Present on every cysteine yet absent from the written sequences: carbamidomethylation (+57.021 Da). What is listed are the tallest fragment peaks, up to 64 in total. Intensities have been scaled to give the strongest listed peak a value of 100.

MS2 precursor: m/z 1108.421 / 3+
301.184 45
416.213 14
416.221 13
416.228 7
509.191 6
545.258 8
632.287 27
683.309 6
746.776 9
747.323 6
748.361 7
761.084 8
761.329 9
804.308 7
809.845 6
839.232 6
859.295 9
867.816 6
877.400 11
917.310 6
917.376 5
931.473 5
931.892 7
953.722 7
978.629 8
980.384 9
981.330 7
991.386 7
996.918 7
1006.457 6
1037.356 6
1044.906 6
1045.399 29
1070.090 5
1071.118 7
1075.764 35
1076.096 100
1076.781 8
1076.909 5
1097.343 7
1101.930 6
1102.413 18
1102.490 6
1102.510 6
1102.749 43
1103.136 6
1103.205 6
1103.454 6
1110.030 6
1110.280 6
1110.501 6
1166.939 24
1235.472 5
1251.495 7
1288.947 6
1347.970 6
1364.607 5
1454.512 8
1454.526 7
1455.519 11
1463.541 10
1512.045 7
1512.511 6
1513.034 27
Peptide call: DLGHPVEEEDELES[Phospho]GDQEDEDDESEDPGK (confidence 0.99)
Calculated mass: 3322.2318 Da; Matched intensity: 58%; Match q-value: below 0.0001; Protein match: General vesicular transport factor p115 (USO1, O60763); Location: 929-957; Taxon: Homo sapiens; Measured neutral mass: 3322.241 Da; Order not fixed by the main ion series: D1-E7, D10-E11, L12-G15, P27-K29
Annotation:
1076.096: prec-H3PO4 3+ isotope
301.184: y3
1102.749: prec-NH3 3+
1075.764: prec-H3PO4 3+
632.287: y6
1166.939: b20 2+
1102.413: b19 2+
416.213: y4
877.400: b8
980.384: b17 2+
746.776: y13 2+
761.329: y7
545.258: y5
1512.045: b26 2+
991.386: y9
1454.526: b25 2+
804.308: y14 2+
748.361: b7
809.845: b15-H3PO4 2+
1044.906: b18 2+
1006.457: b9
1103.454: b10-H2O
1037.356: y18 2+
1235.472: y11

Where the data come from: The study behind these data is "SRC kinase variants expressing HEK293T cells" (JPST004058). The analysed material came from Homo sapiens. Recorded for this sample: strain: HEK293T; material: cell lysate; extract: TiO2 phosphopeptide enrichment. Cleaved with trypsin.